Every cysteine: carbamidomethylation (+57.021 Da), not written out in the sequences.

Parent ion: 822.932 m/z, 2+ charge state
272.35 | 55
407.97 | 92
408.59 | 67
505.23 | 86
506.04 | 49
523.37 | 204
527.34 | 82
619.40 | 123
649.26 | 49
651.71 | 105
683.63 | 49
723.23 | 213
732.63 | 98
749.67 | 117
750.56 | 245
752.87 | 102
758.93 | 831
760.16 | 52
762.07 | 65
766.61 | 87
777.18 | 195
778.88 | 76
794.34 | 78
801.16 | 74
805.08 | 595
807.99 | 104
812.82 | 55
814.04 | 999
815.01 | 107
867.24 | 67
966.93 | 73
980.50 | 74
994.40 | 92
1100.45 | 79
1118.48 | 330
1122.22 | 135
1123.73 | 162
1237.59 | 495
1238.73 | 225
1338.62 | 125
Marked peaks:
407.97	y3 +TCK
523.37	y4 +D
1118.48	y9
723.23	y12++ +IGR
527.34	b5
994.40	b9
1237.59	b11 +KD
619.40	b11++
1338.62	b12 +T
505.23	y4-H2O
1100.45	y9-H2O
814.04	p-H2O++
1238.73	b11 iso1
Assignment: SLIGRPQNQKDTCK
Estimated confidence: confident
Backbone bonds with an ion: 6 of 13; Source protein: Large ribosomal subunit protein uL30 (rpmD, A0A2T5IP65); Residues: 11-24; Organism: Trichococcus patagoniensis; Neutral mass: 1643.849 Da

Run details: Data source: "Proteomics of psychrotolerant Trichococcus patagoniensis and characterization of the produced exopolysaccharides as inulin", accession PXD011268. The analysed material came from Trichococcus patagoniensis. Protease: trypsin. Fragmentation: CID; instrument: LTQ Orbitrap. The fragment scans are low resolution (about ±0.5 m/z).